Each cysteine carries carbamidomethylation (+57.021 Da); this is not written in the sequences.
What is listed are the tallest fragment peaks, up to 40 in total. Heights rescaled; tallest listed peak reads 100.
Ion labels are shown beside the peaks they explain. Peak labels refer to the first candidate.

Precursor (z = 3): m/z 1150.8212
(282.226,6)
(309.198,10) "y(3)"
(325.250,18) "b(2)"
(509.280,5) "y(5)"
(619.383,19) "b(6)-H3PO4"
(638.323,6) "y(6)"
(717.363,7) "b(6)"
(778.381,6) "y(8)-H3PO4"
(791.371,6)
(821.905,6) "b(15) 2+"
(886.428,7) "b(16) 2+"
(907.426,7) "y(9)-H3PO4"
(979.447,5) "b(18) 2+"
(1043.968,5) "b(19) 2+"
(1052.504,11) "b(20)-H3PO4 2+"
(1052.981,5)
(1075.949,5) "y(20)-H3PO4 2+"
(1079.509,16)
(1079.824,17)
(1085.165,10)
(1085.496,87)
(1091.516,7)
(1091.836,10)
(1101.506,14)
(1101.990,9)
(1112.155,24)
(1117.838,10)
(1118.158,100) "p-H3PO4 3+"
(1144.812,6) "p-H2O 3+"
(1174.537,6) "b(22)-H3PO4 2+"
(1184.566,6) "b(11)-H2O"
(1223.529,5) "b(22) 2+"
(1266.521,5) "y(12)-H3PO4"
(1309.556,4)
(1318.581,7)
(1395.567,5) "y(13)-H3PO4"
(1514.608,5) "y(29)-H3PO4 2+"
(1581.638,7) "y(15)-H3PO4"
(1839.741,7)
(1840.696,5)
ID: R[Label:13C(6)]R[Label:13C(6)]PGAS[Phospho]PTGETPTIEEGEEDEDEAS[Phospho]EAEGAR[Label:13C(6)]
Match probability: 95%
Elemental formula: C112[13C]18H208N40O65P2; Precursor mass error: +4.0 ppm; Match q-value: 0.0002; Protein: Anion exchange protein 2 (SLC4A2, P04920); Organism: Homo sapiens; Observed mass: 3449.442 Da

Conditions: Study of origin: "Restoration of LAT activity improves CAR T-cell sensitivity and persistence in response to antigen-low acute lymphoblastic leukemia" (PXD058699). Origin (species): Homo sapiens. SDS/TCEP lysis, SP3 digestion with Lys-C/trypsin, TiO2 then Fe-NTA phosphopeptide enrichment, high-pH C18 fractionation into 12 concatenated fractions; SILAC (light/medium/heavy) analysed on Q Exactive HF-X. The sample: strain: Jurkat (CD22BBz CAR clone) co-incubated with NALM6; material: cells; time: 15 min co-incubation; extract: phosphopeptides (TiO2 and Fe-NTA enrichment); fraction: high pH fraction 6. Proteins were subjected to digestion with trypsin. Instrument: Q Exactive HF-X, HCD.